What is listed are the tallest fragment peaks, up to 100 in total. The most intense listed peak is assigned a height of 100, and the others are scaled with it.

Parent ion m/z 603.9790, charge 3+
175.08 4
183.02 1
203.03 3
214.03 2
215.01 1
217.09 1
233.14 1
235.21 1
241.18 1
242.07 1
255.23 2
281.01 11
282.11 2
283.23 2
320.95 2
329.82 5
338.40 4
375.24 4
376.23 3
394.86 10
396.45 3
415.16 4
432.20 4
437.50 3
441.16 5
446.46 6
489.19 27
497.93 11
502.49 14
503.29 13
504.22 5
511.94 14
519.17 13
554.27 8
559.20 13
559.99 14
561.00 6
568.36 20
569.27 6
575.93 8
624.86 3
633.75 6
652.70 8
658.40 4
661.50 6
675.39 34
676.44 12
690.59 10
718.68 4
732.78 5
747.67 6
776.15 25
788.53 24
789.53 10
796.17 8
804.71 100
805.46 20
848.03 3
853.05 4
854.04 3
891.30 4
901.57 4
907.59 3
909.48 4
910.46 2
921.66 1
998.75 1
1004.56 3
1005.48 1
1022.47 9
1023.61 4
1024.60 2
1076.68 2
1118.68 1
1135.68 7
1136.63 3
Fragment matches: 375.24 is y(3) | 489.19 is y(4) | 675.39 is y(5) | 788.53 is y(6) | 394.86 is y(6)^2 | 901.57 is y(7) | 747.67 is y(12)^2 | 776.15 is y(13)^2 | 804.71 is y(14)^2 | 848.03 is y(15)^2 | 203.03 is b(2) | 432.20 is b(5) | 909.48 is b(9) | 1022.47 is b(10) | 511.94 is b(10)^2 | 1135.68 is b(11) | 568.36 is b(11)^2 | 661.50 is b(12)^2 | 658.40 is y(5)-17 | 1004.56 is b(10)-18 | 559.20 is b(11)-18^2 | 652.70 is b(12)-18^2 or b(12)-17^2 | 676.44 is y(5) 13C | 789.53 is y(6) 13C | 910.46 is b(9) 13C | 1023.61 is b(10) 13C | 1136.63 is b(11) 13C
Proposed peptide: DSGGDLNHLLLWNSIR
Match probability: 99%
Modified residues: none
Calculated mass: 1808.9169 Da
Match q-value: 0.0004
Order not fixed by the main ion series: L6-L9, S14-R16

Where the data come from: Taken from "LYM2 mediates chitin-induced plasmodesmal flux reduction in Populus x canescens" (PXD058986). Sample: Populus tremula x Populus alba. Sample details: strain: INRA 717-1B4; material: leaf; extract: chitin bead affinity pull-down, SDS-PAGE gel slice in-gel tryptic digest. Protease for the digest: trypsin. The instrument was LTQ Orbitrap Velos. Fragment masses are of low resolution, good to about 0.5 m/z.